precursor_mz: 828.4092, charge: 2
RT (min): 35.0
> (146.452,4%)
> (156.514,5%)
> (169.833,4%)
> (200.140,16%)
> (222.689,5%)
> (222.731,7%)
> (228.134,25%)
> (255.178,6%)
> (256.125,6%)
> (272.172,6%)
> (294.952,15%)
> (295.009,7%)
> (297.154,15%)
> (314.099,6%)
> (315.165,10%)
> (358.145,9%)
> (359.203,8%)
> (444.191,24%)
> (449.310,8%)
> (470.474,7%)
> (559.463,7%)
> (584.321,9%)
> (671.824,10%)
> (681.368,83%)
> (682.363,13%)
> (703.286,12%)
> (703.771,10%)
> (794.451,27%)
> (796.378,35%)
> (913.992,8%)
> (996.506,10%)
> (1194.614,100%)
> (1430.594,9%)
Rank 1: NLSM[Oxidation]PTSDLPPGASPR
Confidence: very strong, 99%
Not ruled out: -
Chemical formula: C69H114N20O25S
Monoisotopic mass: 1654.7985 Da
Bonds covered: 9 of 15
Assignments: a(2) 200.140; b(2) 228.134; y(2) 272.172; b(3)-H2O 297.154; b(3) 315.165; y(3) 359.203; b(4)-H2O 444.191; y(6) 584.321; y(7) 681.368; y(8) 794.451; y(10) 996.506; y(12) 1194.614

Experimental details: Species sampled: Homo sapiens. Fragmentation by HCD.